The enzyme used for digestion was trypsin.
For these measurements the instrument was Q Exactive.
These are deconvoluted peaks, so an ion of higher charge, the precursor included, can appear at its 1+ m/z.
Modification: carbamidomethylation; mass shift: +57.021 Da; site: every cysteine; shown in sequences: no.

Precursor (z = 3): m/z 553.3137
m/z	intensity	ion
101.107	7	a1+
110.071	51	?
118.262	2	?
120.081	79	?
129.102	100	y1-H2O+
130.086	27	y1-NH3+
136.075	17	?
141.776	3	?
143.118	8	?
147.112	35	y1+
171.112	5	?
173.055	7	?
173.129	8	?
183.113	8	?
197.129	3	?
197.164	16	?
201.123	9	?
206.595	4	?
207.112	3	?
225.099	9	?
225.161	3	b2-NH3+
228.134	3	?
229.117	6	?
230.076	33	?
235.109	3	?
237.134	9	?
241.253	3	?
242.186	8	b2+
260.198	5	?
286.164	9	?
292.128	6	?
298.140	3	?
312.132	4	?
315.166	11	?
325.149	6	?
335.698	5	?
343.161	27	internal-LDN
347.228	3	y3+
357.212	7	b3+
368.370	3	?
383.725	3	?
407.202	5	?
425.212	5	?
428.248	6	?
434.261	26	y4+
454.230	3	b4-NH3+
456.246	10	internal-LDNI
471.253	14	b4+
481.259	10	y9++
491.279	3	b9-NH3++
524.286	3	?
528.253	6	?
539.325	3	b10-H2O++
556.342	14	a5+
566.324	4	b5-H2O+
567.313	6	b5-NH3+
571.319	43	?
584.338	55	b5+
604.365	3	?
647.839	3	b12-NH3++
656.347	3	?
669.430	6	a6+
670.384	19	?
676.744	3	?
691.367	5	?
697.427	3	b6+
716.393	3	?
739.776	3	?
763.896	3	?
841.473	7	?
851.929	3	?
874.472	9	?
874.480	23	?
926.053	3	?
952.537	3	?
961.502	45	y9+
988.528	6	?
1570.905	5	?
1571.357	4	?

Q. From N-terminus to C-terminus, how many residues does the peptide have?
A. Residue count: 15.

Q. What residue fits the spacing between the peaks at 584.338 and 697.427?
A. The two peaks differ by 113.089; this matches leucine or isoleucine (L/I), residue mass 113.084.

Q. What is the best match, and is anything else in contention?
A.
- KLDNILLTSPESLSK	highly likely, 90%

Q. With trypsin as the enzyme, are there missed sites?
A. Yes: after K1 (1 in all).

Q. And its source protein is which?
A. Serine/threonine protein kinase (DASC09_062110, A0AAV5QWS0, Saccharomycopsis crataegensis), residues 307 to 321.

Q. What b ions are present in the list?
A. b2, b3, b4, b5 and b6.